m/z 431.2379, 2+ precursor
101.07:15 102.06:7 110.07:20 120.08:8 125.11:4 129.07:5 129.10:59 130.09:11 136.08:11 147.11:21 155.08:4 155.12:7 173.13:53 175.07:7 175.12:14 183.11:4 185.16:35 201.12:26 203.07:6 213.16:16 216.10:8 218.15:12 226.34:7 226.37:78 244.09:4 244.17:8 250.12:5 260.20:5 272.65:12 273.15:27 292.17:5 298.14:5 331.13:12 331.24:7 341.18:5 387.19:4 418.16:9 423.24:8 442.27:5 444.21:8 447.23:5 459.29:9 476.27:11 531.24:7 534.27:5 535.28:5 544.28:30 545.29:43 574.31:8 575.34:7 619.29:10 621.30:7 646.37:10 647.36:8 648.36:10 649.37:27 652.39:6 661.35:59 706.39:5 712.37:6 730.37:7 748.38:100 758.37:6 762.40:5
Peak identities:
  147.11 y1
  218.15 y2
  331.24 y3
  459.29 y4
  574.31 y5
  661.35 y6
  748.38 y7
  201.12 b2
  531.24 b5
  129.10 y1-H2O
  130.09 y1-NH3
  442.27 y4-NH3
  730.37 y7-H2O
  183.11 b2-H2O
  173.13 a2
  331.13 internal SDQ
  418.16 internal SSDQ
  444.21 internal SDQI
  101.07 imm Q
Candidate: LSSDQIAK
Assignment confidence: high
Modifications: none | Elemental formula: C36H64N10O14 | Monoisotopic mass: 860.4603 Da | Mass error: +1.0 ppm | Explained intensity: 45% | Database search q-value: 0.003 | Protein match: Phosphatidate phosphatase LPIN2 (LPIN2, Q92539) | Taxon: Homo sapiens | Observed mass: 860.461 Da | Order not fixed by the main ion series: none

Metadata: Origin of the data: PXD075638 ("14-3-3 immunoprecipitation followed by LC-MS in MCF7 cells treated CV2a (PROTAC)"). Organism of origin: Homo sapiens. Pan-14-3-3 antibody immunoprecipitation from 1 mg lysate on protein A/G magnetic beads, on-bead trypsin digestion, C18 desalting; nanoLC C18 50 cm, 68 min gradient, Orbitrap Exploris 480, DDA HCD positive mode. Experimental condition: strain: MCF7; material: cells; extract: pan-14-3-3 immunoprecipitation. The protease used was trypsin. Acquisition details: instrument Orbitrap Exploris 480, fragmentation HCD.